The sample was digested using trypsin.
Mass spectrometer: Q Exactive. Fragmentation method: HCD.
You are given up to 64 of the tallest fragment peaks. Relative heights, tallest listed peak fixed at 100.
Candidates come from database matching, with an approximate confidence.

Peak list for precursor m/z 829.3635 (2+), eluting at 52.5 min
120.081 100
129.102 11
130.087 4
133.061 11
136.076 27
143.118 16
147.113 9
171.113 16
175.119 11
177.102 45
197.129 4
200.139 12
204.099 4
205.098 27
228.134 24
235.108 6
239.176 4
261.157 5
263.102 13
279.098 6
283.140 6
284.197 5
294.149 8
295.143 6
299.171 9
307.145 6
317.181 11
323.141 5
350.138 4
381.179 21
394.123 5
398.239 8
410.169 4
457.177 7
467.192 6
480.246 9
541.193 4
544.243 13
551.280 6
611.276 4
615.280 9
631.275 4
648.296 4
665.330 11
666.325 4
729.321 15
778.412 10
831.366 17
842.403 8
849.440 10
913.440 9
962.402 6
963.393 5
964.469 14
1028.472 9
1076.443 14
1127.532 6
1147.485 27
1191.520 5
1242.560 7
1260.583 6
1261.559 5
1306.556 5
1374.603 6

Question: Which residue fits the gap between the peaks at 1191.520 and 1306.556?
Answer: The residue matching the gap of 115.036 is aspartate (D), residue mass 115.027.

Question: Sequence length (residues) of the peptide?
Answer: 14 residues in total.

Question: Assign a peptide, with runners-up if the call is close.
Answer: GFFDYDALNAYSM[+15.9949]K (confidence 0.99)

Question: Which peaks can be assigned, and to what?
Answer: Imm-F = 120.081, y1-H2O = 129.102, y1-NH3 = 130.087, Imm-Y = 136.076, y1 = 147.113, a2 = 177.102, internal LN-CO = 200.139, b2 = 205.098, internal LN = 228.134, internal AY = 235.108, internal FD = 263.102, internal DY = 279.098, y2 = 294.149, internal FF = 295.143, internal ALN = 299.171, y3-CH4SO = 317.181, y3 = 381.179, internal DYD = 394.123, internal FFD = 410.169, b4 = 467.192, y4-CH4SO = 480.246, internal FDYD = 541.193, y4 = 544.243, y5-CH4SO = 551.280, y5 = 615.280, y6 = 729.321, y7-CH4SO = 778.412, y7 = 842.403, y8-CH4SO = 849.440, y8 = 913.440, y9-CH4SO = 964.469, y9 = 1028.472, y10-CH4SO = 1127.532, y10 = 1191.520, y11-CH4SO = 1242.560, y11 = 1306.556

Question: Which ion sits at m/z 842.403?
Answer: What appears at m/z 842.403 is y7, namely the last 7 residues (LNAYSMK), charge 1+.

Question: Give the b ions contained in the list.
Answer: b2 and b4.

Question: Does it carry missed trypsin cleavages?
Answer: No.